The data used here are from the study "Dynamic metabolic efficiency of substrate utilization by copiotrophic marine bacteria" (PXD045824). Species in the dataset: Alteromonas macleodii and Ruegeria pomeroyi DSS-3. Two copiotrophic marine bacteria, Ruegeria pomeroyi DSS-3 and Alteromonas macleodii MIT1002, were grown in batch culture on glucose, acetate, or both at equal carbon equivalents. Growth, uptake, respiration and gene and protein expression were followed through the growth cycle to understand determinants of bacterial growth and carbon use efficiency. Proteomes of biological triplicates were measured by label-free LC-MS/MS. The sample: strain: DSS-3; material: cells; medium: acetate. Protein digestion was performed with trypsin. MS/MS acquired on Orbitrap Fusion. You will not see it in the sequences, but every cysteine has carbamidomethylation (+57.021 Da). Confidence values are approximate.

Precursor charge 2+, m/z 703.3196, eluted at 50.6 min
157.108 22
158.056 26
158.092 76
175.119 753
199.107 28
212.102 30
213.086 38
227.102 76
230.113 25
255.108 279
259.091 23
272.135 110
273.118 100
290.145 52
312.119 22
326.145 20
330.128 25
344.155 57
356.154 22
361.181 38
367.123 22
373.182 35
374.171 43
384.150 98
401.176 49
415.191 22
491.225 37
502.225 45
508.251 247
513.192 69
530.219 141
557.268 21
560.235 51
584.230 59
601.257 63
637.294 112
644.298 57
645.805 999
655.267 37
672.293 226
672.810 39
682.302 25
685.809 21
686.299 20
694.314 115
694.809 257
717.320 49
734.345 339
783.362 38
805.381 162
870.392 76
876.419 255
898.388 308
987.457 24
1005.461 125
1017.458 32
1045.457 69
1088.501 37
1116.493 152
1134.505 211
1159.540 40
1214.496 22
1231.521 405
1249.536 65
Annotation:
  175.119 y1
  290.145 y2
  361.181 y3
  508.251 y4
  637.294 y5
  734.345 y6
  805.381 y7
  876.419 y8
  1005.461 y9
  1134.505 y10
  645.805 y11^2
  272.135 b2
  401.176 b3
  530.219 b4
  601.257 b5
  672.293 b6
  898.388 b8
  1045.457 b9
  1116.493 b10
  1231.521 b11
  157.108 y1-H2O
  158.092 y1-NH3
  273.118 y2-NH3
  344.155 y3-NH3
  491.225 y4-NH3
  717.320 y6-NH3
  987.457 y9-H2O
  255.108 b2-NH3
  384.150 b3-NH3
  513.192 b4-NH3
  584.230 b5-NH3
  655.267 b6-NH3
  1214.496 b11-NH3
  373.182 a3
  502.225 a4
  644.298 a6
  870.392 a8
  1017.458 a9
  1088.501 a10
  694.314 parent-H2O^2
  694.809 parent-NH3^2
  199.107 internal PE-CO
  227.102 internal PE
  259.091 internal EE
  312.119 internal EEA-H2O
  330.128 internal EEA
  374.171 internal PEF
  415.191 internal REE
  560.235 internal PEFAD
Interpretation: DREEAAPEFADR, near certain
Modified residues: none | Elemental formula: C58H88N18O23 | Precursor error: -1.7 ppm | Explained intensity: 94% | Cleavages seen: 11 of 11 | Protein match: Small ribosomal subunit protein uS5 (rpsE, Q5LW41) | Residues: 13-24 | Measured neutral mass: 1404.625 Da | Order taken from the database: none